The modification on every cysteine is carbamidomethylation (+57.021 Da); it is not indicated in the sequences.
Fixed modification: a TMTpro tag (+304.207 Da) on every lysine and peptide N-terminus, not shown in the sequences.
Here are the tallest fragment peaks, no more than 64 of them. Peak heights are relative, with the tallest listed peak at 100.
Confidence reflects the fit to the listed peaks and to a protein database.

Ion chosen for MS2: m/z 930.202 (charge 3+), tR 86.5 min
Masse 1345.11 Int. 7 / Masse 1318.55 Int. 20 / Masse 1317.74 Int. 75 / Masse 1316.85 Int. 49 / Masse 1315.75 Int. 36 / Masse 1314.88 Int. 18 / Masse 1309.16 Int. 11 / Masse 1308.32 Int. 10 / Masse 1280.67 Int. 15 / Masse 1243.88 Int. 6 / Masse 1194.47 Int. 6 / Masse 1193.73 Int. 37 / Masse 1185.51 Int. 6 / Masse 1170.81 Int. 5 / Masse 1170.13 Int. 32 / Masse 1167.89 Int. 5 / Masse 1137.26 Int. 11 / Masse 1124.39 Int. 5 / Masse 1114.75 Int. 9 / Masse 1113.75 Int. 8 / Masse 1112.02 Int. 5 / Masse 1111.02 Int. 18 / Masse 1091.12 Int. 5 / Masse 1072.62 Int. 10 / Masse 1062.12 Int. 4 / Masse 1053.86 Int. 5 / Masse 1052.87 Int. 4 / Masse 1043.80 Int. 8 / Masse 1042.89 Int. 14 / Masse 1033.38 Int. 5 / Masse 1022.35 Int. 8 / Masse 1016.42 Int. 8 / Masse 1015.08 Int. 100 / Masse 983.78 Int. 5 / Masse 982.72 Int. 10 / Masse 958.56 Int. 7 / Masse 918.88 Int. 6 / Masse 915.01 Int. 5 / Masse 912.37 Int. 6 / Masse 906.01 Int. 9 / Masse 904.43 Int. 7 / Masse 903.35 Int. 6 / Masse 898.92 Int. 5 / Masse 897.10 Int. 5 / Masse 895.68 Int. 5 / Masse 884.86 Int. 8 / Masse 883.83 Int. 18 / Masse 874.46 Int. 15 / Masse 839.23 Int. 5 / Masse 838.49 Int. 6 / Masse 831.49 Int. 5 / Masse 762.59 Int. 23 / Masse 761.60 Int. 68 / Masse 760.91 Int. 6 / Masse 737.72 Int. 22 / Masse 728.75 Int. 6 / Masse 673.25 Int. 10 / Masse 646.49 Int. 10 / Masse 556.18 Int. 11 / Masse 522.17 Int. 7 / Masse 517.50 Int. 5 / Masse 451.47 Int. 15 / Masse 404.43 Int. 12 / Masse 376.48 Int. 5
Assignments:
451.47: y1 +K
883.83: y2 +K
982.72: y3 +V
1053.86: y4 +A
1111.02: y5 +G
556.18: y5^2
1345.11: y7 +SF
673.25: y7^2
737.72: y8^2 +E
874.46: y11^2 +ASD
1015.08: y14^2 +PAI
404.43: b1 +V
517.50: b2 +L
646.49: b3 +E
761.60: b4 +D
1042.89: b7 +PAI
1113.75: b8 +A
1315.75: b10 +SD
1170.13: b17^2
376.48: a1
762.59: b4 iso1
884.86: y2 iso1
983.78: y3 iso1
1043.80: b7 iso1
1112.02: y5 iso1
Peptide candidates:
1. VLEDPAIASDESFGAVKK: secure, 99%
Modified residues: only the fixed ones
Formula: C107[13C]21H209N23[15N]6O38
Organism: Homo sapiens
Neutral mass: 2787.584 Da

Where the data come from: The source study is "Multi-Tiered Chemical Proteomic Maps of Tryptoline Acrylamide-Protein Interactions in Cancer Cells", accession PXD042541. Sample origin: Homo sapiens. enzyme=trypsin. Fragmentation was carried out by CID. Fragment tolerance: 0.5 m/z.